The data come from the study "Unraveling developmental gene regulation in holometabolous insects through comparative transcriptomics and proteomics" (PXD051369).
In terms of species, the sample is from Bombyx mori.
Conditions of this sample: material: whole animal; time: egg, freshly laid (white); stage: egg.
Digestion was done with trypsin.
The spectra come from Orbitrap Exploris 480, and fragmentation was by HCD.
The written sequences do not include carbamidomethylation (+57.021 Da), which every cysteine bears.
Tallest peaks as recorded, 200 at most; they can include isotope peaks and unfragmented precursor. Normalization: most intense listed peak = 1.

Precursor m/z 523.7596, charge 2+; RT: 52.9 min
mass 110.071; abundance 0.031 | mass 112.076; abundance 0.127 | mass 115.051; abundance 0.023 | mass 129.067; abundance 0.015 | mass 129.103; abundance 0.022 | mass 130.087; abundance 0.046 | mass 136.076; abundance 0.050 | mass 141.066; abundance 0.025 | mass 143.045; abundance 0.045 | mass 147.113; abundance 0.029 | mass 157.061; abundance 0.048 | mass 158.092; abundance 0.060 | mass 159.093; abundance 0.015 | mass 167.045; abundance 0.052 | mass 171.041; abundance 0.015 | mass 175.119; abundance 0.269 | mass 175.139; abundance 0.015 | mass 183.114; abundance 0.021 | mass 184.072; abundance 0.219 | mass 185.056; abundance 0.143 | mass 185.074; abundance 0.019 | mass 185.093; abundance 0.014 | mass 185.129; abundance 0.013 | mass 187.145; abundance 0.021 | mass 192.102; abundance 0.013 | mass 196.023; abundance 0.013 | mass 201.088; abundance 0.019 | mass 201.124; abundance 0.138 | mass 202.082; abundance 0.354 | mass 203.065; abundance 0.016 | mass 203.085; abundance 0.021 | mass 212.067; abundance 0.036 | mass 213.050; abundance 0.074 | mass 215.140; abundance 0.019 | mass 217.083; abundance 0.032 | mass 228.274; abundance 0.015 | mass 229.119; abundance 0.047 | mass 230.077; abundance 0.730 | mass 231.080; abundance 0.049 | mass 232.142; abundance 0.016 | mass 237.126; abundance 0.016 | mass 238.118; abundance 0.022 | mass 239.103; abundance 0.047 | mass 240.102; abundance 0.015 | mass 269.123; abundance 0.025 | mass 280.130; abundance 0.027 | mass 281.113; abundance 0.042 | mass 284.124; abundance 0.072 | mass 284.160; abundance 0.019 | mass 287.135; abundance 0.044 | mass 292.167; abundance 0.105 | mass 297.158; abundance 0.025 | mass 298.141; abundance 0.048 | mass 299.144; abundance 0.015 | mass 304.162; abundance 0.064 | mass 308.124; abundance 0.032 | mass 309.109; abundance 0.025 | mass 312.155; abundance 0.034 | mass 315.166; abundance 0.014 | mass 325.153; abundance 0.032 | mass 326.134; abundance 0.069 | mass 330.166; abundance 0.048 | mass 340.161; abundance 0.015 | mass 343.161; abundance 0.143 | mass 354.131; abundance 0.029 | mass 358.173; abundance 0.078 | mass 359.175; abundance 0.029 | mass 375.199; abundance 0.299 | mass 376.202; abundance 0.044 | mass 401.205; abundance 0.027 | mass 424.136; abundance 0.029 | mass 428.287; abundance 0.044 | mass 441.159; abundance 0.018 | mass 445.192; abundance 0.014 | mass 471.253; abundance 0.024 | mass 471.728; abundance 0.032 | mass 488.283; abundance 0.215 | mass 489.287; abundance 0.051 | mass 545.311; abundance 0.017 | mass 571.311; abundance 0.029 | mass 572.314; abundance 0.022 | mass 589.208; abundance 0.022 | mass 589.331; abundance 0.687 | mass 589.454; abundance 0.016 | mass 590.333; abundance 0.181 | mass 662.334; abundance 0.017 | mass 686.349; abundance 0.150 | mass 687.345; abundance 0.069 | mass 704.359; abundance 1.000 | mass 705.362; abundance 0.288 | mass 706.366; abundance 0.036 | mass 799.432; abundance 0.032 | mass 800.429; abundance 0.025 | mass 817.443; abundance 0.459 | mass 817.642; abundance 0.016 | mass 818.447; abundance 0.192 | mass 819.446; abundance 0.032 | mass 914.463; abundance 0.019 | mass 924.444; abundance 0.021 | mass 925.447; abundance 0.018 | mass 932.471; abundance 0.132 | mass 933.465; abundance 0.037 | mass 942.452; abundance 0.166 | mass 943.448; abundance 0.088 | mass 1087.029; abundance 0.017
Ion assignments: 704.359 is y6, 230.077 is b2, 589.331 is y5, 817.443 is y7, 202.082 is a2, 375.199 is y3, 705.362 is y6 isotope, 175.119 is y1, 488.283 is y4, 818.447 is y7 isotope, 590.333 is y5 isotope, 686.349 is y6-H2O, 343.161 is b3, 201.124 is internal DL-CO, 932.471 is y8, 358.173 is y3-NH3, 213.050 is b2-NH3, 326.134 is b3-NH3, 304.162 is y2, 158.092 is y1-NH3, 489.287 is y4 isotope, 231.080 is b2 isotope, 330.166 is internal LDT, 229.119 is internal DL, 287.135 is y2-NH3, 376.202 is y3 isotope, 212.067 is b2-H2O, 706.366 is y6 2nd isotope, 312.155 is internal LDT-H2O, 325.153 is b3-H2O, 799.432 is y7-H2O, 217.083 is internal DT, 819.446 is y7 2nd isotope, 359.175 is y3-NH3 isotope, 401.205 is internal DTLA, 800.429 is y7-H2O isotope, 471.253 is y4-NH3, 203.085 is a2 isotope, 187.145 is internal TL-CO, 201.088 is internal AE, 914.463 is y8-H2O, 215.140 is internal TL, 441.159 is b4-NH3, 445.192 is internal DLDT, 315.166 is a3, 185.129 is internal LA
Putative peptide: NDLDTLAER - 0.99
Formula: C42H71N13O18 | Theoretical neutral mass: 1045.5040 Da | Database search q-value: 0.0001 | Precursor neutral mass: 1045.505 Da | Order taken from the database: none